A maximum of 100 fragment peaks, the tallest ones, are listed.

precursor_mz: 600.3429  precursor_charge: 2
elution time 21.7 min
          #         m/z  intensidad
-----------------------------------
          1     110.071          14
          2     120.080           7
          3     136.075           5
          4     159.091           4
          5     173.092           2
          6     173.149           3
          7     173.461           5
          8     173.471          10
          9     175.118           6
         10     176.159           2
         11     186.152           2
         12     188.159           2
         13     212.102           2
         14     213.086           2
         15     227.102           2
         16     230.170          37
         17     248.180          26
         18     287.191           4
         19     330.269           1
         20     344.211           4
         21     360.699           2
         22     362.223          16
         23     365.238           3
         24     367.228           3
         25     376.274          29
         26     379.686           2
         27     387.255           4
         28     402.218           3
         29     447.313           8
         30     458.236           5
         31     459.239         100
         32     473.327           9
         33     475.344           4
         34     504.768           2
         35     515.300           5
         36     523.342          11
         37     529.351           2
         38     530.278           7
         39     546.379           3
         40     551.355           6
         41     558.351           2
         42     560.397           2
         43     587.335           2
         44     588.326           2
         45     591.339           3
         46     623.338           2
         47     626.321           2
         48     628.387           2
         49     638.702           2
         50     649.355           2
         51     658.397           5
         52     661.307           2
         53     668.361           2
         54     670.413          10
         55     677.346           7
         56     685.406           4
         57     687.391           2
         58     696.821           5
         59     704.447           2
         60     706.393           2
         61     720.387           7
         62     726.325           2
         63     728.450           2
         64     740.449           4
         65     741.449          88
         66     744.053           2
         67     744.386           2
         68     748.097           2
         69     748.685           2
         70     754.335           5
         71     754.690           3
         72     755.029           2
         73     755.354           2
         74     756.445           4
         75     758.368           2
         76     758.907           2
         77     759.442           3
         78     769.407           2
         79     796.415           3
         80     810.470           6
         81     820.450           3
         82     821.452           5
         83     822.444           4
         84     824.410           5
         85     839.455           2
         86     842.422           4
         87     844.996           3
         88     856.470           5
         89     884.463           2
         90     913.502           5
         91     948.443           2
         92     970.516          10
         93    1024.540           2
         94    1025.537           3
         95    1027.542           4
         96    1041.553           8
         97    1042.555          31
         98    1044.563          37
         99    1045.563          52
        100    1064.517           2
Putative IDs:
1) (tmt)-GGN(deam)AFFK(tmt) (0.99)
Modifications: a TMT 6/10/11-plex tag on the N-terminus, deamidation on N3 and a TMT 6/10/11-plex tag on K7
Calculated monoisotopic mass: 1198.6752 Da
Precursor mass error: -3.3 ppm
Share of listed intensity explained: 43%
Backbone bonds with an ion: 6 of 6
Protein match: Crh-like protein (CTHT_0040700, G0SA20)
Location: 53-59
Protein's organism: Chaetomium thermophilum
Residues whose order the peaks leave open: none
Interpreted peaks: y1 at 376.274 | y2 at 523.342 | y3 at 670.413 | y4 at 741.449 | y5 at 856.470 | y6 at 913.502 | b1 at 287.191 | b2 at 344.211 | b3 at 459.239 | b4 at 530.278 | b5 at 677.346 | b6 at 824.410 | y5-17 at 839.455 | a6 at 796.415 | prec-18^2 at 591.339 | immonium F at 120.080 | intact tag at 230.170

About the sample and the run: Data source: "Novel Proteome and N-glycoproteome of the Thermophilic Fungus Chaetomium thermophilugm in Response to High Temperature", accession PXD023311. Organism(s): Thermochaetoides thermophila. The proteins had been digested by trypsin. Fragmentation: HCD; instrument: Q Exactive Plus.